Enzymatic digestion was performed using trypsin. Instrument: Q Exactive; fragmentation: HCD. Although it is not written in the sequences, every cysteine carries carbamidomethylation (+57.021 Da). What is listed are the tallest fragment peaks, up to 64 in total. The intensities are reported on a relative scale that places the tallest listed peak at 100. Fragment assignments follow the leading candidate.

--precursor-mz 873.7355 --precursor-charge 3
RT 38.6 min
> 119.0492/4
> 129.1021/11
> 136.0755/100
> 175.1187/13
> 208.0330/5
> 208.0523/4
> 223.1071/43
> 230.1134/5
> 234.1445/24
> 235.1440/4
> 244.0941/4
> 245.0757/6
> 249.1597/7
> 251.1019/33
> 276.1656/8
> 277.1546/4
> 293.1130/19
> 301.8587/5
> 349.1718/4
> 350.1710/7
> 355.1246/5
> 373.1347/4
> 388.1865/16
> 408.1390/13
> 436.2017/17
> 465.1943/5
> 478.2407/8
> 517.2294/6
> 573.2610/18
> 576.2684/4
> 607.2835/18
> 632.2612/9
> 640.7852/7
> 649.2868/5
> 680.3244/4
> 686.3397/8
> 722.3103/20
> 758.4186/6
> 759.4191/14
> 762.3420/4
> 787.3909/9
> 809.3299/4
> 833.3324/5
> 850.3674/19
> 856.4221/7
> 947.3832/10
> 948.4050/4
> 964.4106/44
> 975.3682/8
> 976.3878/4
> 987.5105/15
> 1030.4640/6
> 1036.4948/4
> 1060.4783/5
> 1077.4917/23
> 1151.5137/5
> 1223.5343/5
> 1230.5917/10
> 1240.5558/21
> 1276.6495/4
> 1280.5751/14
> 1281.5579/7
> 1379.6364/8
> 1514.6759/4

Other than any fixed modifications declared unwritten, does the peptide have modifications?
Yes. Modification list: oxidation on W19.

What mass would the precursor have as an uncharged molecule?
2618.185 Da, obtained as 3 × (m/z − 1.00728).

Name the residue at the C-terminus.
R, arginine.

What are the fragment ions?
175.12 -> y1 +R, 276.17 -> y2 +T, 478.24 -> y3 +W[Oxidation], 607.28 -> y4 +E, 722.31 -> y5 +D, 850.37 -> y6 +Q, 964.41 -> y7 +N, 1077.49 -> y8 +L, 1240.56 -> y9 +Y, 251.10 -> b2 +SY, 350.17 -> b3 +V, 465.19 -> b4 +D, 809.33 -> b7 +TQD, 1036.49 -> b9 +KV, 1151.51 -> b10 +D, 576.27 -> b10(2+), 640.79 -> b11(2+) +E, 1379.64 -> b12 +V, 947.38 -> y7-NH3, 1060.48 -> y8-NH3, 1223.53 -> y9-NH3, 223.11 -> a2, 230.11 -> int TQ, 244.09 -> int QD, 245.08 -> int DE, 249.16 -> int YL-CO, 277.15 -> int YL, 355.12 -> int QDE-H2O, 373.13 -> int QDE, 136.08 -> imm(Y)

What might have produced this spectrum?
* SYVDTQDKVDEVYLNQDEW[Oxidation]TR | high, 90%

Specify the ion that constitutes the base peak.
The peak at m/z 136.0755 is imm(Y): the immonium ion of tyrosine.

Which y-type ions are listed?
y1, y2, y3, y4, y5, y6, y7, y8 and y9.

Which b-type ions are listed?
b2, b3, b4, b7, b9, b10, b11 and b12.